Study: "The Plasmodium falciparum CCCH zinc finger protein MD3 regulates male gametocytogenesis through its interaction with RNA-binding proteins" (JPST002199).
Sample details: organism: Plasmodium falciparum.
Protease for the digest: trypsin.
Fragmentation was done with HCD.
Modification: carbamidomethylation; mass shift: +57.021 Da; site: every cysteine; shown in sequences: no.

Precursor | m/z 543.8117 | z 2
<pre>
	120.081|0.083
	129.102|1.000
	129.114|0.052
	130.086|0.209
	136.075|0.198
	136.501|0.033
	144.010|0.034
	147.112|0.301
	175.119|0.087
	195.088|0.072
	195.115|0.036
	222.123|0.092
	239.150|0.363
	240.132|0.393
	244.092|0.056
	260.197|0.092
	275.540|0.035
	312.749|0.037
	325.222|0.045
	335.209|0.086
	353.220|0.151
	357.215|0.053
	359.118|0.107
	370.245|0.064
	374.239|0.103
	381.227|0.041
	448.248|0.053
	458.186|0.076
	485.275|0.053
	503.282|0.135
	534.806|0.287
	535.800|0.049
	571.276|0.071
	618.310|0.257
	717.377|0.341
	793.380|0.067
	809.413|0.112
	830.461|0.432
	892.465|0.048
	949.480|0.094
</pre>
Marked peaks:
- y1, 147.112
- y2, 260.197
- y3, 374.239
- y4, 503.282
- y5, 618.310
- y6, 717.377
- y7, 830.461
- b3, 370.245
- y1-H2O, 129.102
- y1-NH3, 130.086
- y3-NH3, 357.215
- y4-H2O, 485.275
- b2-H2O, 239.150
- b2-NH3, 240.132
- b3-NH3, 353.220
- b7-H2O, 809.413
- p-H2O 2+, 534.806
- internal EN, 244.092
- internal DEN, 359.118
- internal VDEN, 458.186
Peptide matches:
1. QKIVDENIK [99%]
Error: +0.7 ppm; Bonds covered: 7 of 8; Measured neutral mass: 1085.609 Da; Order not fixed by the main ion series: Q1-K2